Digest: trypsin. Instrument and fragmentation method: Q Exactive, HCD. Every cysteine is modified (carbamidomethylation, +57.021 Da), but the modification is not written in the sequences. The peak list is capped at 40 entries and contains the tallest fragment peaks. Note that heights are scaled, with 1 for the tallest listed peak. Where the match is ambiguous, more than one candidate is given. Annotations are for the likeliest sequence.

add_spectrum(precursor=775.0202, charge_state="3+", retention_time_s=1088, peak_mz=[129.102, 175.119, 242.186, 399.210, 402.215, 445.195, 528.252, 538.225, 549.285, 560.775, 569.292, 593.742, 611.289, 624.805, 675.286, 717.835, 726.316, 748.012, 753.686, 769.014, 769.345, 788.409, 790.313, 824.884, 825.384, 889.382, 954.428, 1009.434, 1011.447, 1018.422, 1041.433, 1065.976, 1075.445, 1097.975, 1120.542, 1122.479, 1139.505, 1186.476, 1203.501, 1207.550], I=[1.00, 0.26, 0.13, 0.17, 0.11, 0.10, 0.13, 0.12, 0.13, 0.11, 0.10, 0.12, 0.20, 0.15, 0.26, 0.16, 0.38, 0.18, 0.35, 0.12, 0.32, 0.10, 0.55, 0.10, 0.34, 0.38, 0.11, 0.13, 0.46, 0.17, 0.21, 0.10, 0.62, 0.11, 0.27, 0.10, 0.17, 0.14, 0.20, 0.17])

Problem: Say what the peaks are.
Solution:
175.119  y1 +R
399.210  y3 +SH
528.252  y4 +E
675.286  y5 +M[+15.9949]
790.313  y6 +D
889.382  y7 +V
445.195  y7++
1018.422  y8 +E
1075.445  y9 +G
538.225  y9++
1203.501  y10 +Q
1041.433  y17++
1097.975  y18++ +L
242.186  b2 +KL
402.215  b3 +C
549.285  b4 +F
1120.542  b9
560.775  b9++
624.805  b10++ +Q
717.835  b12++ +GE
824.884  b14++ +VD
611.289  y5-CH4SO
726.316  y6-CH4SO
825.384  y7-CH4SO
954.428  y8-CH4SO
1011.447  y9-CH4SO
1139.505  y10-CH4SO
1186.476  y10-NH3
593.742  y10-NH3++
1009.434  y17-CH4SO++
1065.976  y18-CH4SO++
788.409  b6-H2O
753.686  precursor-CH4SO+++
769.014  precursor-H2O+++
769.345  precursor-NH3+++

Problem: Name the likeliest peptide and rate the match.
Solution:
- KLCFKENAEQGEVDM[+15.9949]ESHR, 0.99

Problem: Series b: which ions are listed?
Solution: b2, b3, b4, b9, b10, b12 and b14.

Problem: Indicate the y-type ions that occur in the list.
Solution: y1, y3, y4, y5, y6, y7, y8, y9, y10, y17 and y18.

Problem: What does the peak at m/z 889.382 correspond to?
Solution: m/z 889.382 is labelled y7, which refers to the last 7 residues (VDMESHR), charge 1+.